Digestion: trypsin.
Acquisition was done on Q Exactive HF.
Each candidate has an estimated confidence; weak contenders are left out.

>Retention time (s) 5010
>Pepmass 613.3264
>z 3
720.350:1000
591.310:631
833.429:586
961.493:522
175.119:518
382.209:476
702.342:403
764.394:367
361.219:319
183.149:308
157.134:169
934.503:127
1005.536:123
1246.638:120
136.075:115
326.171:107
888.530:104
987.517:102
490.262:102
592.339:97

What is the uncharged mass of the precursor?
The m/z less the proton mass (1.00728), all multiplied by 3, is 1836.957 Da.

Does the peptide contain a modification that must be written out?
No, there is none to report.

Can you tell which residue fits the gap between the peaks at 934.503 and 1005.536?
Delta = 71.033; match: alanine (A) (residue mass 71.037).

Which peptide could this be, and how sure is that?
PLGNPIDGLGAIETESVR 99%

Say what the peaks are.
175.119 (y(1)) | 361.219 (y(3)) | 490.262 (y(4)) | 591.310 (y(5)) | 720.350 (y(6)) | 833.429 (y(7)) | 961.493 (y(9)) | 1246.638 (y(12)) | 382.209 (b(4)) | 592.339 (b(6)) | 764.394 (b(8)) | 934.503 (b(10)) | 1005.536 (b(11)) | 702.342 (y(6)-H2O) | 987.517 (b(11)-H2O) | 183.149 (a(2)) | 326.171 (internal-PID)

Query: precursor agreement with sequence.
The expected m/z is 613.3267, making the error -0.4 ppm.

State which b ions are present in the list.
b4, b6, b8, b10 and b11.

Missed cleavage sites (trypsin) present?
None.